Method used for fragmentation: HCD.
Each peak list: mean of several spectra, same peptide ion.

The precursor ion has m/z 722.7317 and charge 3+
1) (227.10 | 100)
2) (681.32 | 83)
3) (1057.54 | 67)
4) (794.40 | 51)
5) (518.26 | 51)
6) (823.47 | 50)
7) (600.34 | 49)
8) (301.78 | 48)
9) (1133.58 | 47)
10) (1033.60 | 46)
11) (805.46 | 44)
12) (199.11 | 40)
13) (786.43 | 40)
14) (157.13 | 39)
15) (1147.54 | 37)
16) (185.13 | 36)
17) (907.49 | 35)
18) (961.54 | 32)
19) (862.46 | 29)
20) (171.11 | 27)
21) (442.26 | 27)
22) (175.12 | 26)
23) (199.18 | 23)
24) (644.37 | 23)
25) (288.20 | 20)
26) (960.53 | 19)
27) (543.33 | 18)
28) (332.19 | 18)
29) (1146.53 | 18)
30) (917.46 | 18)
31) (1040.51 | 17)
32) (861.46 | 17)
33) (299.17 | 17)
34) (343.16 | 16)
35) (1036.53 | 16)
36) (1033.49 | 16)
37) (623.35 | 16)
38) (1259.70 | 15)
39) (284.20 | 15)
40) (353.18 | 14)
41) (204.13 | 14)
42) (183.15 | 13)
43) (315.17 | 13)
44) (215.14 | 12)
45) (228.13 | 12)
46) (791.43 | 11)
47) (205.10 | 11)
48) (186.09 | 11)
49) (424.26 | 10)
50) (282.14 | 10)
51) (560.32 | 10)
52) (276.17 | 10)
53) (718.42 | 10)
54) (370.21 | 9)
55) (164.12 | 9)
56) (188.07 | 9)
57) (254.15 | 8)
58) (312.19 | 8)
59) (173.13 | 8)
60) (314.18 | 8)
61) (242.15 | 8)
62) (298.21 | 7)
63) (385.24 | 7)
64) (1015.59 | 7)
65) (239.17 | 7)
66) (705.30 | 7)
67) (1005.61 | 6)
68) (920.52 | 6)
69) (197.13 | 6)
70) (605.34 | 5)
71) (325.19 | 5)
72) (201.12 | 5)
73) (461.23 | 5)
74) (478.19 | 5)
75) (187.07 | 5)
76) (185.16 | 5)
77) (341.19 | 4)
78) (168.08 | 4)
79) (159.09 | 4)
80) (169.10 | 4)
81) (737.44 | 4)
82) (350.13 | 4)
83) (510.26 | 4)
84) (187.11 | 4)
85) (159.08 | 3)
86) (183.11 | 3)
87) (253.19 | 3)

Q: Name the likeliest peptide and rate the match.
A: ALLSHTLSPLPEIIYGEQGK - near certain

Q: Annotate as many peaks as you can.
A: 204.13 y2; 332.19 y3; 461.23 y4; 518.26 y5; 681.32 y6; 794.40 y7; 907.49 y8; 1036.53 y9; 1133.58 y10; 185.13 b2; 298.21 b3; 385.24 b4; 623.35 b6; 823.47 b8; 920.52 b9; 1033.60 b10; 1259.70 b12; 187.11 y2-NH3; 314.18 y3-H2O; 315.17 y3-NH3; 510.26 y9-NH3²⁺; 605.34 b6-H2O; 718.42 b7-H2O; 805.46 b8-H2O; 1015.59 b10-H2O; 157.13 a2; 1005.61 a10; 350.13 int YGE; 478.19 int YGEQ

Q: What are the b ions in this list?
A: b2, b3, b4, b6, b8, b9, b10 and b12.

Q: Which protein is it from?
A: 4'-phosphopantetheinyl transferase AcpT (acpT, P37623), residues 39 to 58.